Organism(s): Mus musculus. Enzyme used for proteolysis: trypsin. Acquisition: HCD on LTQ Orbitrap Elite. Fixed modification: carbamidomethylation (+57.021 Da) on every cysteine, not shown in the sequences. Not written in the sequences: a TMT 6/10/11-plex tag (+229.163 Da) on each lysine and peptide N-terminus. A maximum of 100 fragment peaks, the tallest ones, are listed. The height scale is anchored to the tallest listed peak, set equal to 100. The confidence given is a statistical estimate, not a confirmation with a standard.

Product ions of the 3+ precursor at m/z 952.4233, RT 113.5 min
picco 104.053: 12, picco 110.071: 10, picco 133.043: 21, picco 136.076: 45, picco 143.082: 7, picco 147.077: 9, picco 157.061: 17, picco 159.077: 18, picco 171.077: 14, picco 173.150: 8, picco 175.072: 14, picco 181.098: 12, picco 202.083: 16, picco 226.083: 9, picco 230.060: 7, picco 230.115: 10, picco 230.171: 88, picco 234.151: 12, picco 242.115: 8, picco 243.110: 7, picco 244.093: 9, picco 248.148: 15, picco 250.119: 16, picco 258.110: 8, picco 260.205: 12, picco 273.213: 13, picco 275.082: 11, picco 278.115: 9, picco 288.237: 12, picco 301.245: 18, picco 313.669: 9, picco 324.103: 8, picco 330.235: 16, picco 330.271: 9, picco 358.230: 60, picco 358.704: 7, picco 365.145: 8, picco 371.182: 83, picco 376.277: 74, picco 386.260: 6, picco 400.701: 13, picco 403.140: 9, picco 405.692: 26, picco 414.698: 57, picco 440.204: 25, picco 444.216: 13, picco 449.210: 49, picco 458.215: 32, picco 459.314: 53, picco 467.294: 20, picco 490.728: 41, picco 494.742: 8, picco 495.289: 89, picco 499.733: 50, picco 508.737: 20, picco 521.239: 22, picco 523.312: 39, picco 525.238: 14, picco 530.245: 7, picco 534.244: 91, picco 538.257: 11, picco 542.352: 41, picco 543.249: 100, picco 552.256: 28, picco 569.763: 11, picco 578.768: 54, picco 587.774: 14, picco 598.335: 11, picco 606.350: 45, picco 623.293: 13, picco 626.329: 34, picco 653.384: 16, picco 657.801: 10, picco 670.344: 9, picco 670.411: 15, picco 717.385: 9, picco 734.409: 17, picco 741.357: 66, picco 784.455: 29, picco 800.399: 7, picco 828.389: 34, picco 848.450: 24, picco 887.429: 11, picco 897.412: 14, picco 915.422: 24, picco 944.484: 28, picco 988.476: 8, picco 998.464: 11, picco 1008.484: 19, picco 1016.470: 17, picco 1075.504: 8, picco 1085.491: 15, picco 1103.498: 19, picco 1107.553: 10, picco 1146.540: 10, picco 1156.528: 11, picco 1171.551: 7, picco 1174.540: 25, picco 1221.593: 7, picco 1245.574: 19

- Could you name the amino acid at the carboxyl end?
  K (lysine).

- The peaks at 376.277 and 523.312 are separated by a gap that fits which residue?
  The difference is 147.035, which corresponds to methionine (M) with oxidation, residue mass 147.035.

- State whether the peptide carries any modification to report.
  Yes, namely oxidation on M19 and oxidation on M20.

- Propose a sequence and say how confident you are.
  #1 QHMDSSTSAASSSNYCNQM(ox)M(ox)K	99%

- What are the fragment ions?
  104.053 [Imm-M], 110.071 [Imm-H], 133.043 [Imm-C(cam)], 136.076 [Imm-Y], 143.082 [internal AA], 147.077 [internal SS-CO], 157.061 [internal SS-H2O], 159.077 [internal SA], 175.072 [internal SS], 202.083 [internal SN], 230.115 [internal SAA], 230.171 [whole tag], 243.110 [internal NQ], 248.148 [b2(2+)], 250.119 [internal NY-CO], 275.082 [internal CN], 278.115 [internal NY], 313.669 [b3(2+)], 324.103 [internal YC], 330.235 [a1], 358.230 [b1], 365.145 [internal SNY], 371.182 [b4(2+)], 376.277 [y1], 403.140 [internal CNQ], 405.692 [b5-H2O(2+)], 414.698 [b5(2+)], 449.210 [b6-H2O(2+)], 458.215 [b6(2+)], 459.314 [y2-CH4SO], 467.294 [a2], 495.289 [b2], 499.733 [b7-H2O(2+)], 508.737 [b7(2+)], 523.312 [y2], 543.249 [b8-H2O(2+)], 552.256 [b8(2+)], 578.768 [b9-H2O(2+)], 587.774 [b9(2+)], 598.335 [a3], 606.350 [y3-CH4SO], 623.293 [b10(2+)], 626.329 [b3], 657.801 [b11-H2O(2+)], 670.344 [y3], 734.409 [y4-CH4SO], 741.357 [b4], 800.399 [a5], 828.389 [b5], 848.450 [y5-CH4SO], 887.429 [a6], 897.412 [b6-H2O], 915.422 [b6], 988.476 [a7], 998.464 [b7-H2O], 1008.484 [y6-CH4SO], 1016.470 [b7], 1075.504 [a8], 1085.491 [b8-H2O], 1103.498 [b8], 1146.540 [a9], 1156.528 [b9-H2O], 1171.551 [y7-CH4SO], 1174.540 [b9], 1245.574 [b10]

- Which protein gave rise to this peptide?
  Ribonuclease pancreatic (RNASE1, P61823, Bos taurus), residues 37 to 57.

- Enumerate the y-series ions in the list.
  y1, y2 and y3.